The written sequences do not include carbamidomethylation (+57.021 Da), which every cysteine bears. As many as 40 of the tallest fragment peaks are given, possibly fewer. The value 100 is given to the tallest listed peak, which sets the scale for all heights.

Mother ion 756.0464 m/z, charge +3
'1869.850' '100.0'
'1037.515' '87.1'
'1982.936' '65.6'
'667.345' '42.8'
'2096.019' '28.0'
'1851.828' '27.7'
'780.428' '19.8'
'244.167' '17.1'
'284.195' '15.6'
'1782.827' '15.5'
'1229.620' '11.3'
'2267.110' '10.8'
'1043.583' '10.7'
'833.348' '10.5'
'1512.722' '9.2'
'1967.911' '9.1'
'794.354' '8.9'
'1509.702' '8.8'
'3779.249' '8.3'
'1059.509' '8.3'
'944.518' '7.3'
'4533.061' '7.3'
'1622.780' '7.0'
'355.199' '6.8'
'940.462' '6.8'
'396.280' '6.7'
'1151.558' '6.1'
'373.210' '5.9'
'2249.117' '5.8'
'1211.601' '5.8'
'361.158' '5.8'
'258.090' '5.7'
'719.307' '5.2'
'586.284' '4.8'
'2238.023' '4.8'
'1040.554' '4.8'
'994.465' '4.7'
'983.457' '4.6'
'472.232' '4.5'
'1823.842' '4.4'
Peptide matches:
* GLLISCIKDDNPCIFFEPK | favoured, 80%
* GLLLSCIKDDNPCIFFEPK | outside chance, 20%
Measured neutral mass: 2265.117 Da
Interpreted peaks for the first candidate: 244.167 y2 | 373.210 y3 | 667.345 y5 | 780.428 y6 | 940.462 y7 | 1037.515 y8 | 1151.558 y9 | 1509.702 y12 | 1622.780 y13 | 1782.827 y14 | 1869.850 y15 | 1982.936 y16 | 2096.019 y17 | 284.195 b3 | 1229.620 b11 | 355.199 y3-H2O | 1851.828 y15-H2O | 983.457 y16-NH3²⁺ | 1211.601 b11-H2O | 258.090 internal PC | 794.354 internal PCIFFE

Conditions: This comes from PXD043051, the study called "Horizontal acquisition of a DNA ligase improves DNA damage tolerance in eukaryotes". Source species: Adineta vaga. Sample details: material: whole animal soluble protein extract. Proteins were proteolysed with trypsin. Acquired on timsTOF Pro.